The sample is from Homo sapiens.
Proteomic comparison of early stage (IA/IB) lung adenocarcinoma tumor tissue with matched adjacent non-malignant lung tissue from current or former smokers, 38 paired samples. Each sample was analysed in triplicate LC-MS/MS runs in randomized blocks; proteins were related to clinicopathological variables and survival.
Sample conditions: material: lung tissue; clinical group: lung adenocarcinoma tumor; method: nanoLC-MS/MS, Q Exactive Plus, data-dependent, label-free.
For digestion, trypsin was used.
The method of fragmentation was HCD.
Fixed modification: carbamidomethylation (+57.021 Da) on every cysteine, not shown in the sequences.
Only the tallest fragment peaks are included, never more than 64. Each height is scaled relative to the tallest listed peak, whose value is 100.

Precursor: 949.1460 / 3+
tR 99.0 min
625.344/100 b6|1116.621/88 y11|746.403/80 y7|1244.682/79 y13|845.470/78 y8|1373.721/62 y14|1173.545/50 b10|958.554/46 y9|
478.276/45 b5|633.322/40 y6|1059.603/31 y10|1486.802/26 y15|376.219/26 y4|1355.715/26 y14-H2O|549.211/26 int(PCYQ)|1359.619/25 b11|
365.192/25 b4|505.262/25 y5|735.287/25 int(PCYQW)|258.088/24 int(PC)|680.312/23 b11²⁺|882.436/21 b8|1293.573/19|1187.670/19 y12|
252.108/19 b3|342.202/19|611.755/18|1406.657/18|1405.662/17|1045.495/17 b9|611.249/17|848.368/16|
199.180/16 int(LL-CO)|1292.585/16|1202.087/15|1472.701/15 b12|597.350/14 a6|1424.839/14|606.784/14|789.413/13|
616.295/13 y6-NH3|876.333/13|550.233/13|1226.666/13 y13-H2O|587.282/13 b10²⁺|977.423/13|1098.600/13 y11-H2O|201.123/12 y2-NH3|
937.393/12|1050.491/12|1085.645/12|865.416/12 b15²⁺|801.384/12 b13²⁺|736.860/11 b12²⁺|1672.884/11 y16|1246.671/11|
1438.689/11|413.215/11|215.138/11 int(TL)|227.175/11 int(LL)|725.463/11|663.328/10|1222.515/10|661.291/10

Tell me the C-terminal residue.
Lysine, K.

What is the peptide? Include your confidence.
GGHLLFPCYQWLEGAGTLVLQEGTAK
How sure: near certain, 99%
Close rivals: none in contention

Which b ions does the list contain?
b3, b4, b5, b6, b8, b9, b10, b11, b12, b13 and b15.

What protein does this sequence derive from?
Polyunsaturated fatty acid lipoxygenase ALOX15B (ALOX15B, O15296), residues 99 to 124.

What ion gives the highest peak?
Peak m/z 625.344 -> b6: the first 6 residues (GGHLLF), charge 1+.

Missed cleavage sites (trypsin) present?
None.